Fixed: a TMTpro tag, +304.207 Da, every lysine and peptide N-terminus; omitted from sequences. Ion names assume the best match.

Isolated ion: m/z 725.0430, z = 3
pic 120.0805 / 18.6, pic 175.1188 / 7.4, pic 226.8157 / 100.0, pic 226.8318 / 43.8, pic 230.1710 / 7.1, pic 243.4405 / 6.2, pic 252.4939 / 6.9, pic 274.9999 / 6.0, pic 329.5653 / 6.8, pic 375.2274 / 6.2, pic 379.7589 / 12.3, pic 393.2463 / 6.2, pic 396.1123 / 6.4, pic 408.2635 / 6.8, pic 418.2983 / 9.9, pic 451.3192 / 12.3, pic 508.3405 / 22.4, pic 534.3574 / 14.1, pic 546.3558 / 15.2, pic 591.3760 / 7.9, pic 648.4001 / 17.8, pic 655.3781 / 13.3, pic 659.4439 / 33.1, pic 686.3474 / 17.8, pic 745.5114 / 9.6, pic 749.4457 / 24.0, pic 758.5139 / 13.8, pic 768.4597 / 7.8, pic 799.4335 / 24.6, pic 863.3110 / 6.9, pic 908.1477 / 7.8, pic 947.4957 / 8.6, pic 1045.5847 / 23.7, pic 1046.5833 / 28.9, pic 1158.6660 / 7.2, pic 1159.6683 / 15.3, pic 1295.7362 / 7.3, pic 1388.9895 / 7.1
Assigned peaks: y1 +K 451.3192 | y2 +G 508.3405 | y3 +M(+15.99) 655.3781 | y4 +L 768.4597 | b3 +MSY 686.3474 | b4 +L 799.4335 | y3-CH4SO 591.3760 | a1 408.2635 | imm. F 120.0805
What it could be:
#1 MSYLFNESELM(+15.99)GK (near certain)
Modified residues: oxidation on M11 | Formula: C84[13C]14H155N17[15N]4O29S2 | Error: -0.9 ppm | Explained intensity: 22% | Protein match: Putative methyltransferase (Bd1701, Q6MMD4) | Protein positions: 129-141 | Taxon: Bdellovibrio bacteriovorus | Order taken from the database: M1-Y3, F5-E9

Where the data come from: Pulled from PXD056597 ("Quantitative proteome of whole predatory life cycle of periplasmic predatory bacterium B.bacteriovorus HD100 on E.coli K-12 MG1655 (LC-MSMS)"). The sample is from Bdellovibrio bacteriovorus HD100. The protease here was trypsin. Instrument used: Orbitrap Fusion Lumos.